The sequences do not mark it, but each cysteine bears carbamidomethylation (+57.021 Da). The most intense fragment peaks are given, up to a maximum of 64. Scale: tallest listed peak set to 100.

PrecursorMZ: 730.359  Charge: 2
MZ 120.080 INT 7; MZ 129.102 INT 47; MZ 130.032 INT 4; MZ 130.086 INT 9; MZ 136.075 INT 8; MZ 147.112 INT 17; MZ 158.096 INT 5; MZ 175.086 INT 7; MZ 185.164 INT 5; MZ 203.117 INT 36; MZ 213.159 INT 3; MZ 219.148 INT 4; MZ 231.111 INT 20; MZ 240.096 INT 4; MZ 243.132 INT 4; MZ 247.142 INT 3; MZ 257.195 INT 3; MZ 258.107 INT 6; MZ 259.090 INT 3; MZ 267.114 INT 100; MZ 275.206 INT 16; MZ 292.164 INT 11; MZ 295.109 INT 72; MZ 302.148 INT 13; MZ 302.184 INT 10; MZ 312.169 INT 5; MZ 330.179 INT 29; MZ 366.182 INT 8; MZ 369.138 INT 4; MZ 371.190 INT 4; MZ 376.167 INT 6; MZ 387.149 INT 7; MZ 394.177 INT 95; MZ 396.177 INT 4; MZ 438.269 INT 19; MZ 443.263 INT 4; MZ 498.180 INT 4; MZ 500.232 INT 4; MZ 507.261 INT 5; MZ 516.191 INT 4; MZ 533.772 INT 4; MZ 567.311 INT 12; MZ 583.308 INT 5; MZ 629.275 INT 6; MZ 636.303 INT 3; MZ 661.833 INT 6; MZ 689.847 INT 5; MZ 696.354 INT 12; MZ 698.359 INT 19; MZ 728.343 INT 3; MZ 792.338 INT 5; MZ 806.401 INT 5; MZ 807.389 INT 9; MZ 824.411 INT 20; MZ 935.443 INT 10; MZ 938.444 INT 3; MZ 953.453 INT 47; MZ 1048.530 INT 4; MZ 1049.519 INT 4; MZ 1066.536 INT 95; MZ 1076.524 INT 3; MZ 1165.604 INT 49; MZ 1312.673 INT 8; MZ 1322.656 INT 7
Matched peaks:
ion	m/z
a2	267.11
y8	1066.54
b3	394.18
b2	295.11
y9	1165.60
y7	953.45
y1-H2O	129.10
b3-CH4SO	330.18
b2-CH4SO	231.11
y6	824.41
y3	438.27
p-CH4SO++	698.36
y1	147.11
y2	275.21
y5	696.35
y4	567.31
int. YK	292.16
y7-H2O	935.44
y1-NH3	130.09
y6-NH3	807.39
y10	1312.67
a3	366.18
imm(Y)	136.08
int. EQE	387.15
imm(F)	120.08
int. EQ	258.11
b3-H2O	376.17
y9++	583.31
y6-H2O	806.40
b4	507.26
int. VL-CO	185.16
y8-NH3	1049.52
int. LE	243.13
y8-H2O	1048.53
y8++	533.77
int. EQE-H2O	369.14
int. EQ-H2O	240.10
int. EQEE	516.19
int. LEQ	371.19
b4-CH4SO	443.26
int. LEQE	500.23
int. FV-CO	219.15
int. EE	259.09
int. FV	247.14
int. VL	213.16
y2-H2O	257.20
b5	636.30
Peptide matches: {"M[Oxidation]FVLEQEEYKK": "firm"}
PTMs: oxidation on M1; Formula: C66H102N14O21S; Monoisotopic mass: 1458.7065 Da; Share of listed intensity explained: 87%; Bonds covered: 10 of 10; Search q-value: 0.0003; Termini: one end was not made by the enzyme; Residues the ladder does not order: none

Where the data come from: The biological material was derived from Mus musculus. Digest: trypsin. Recorded with HCD fragmentation (instrument: Q Exactive HF).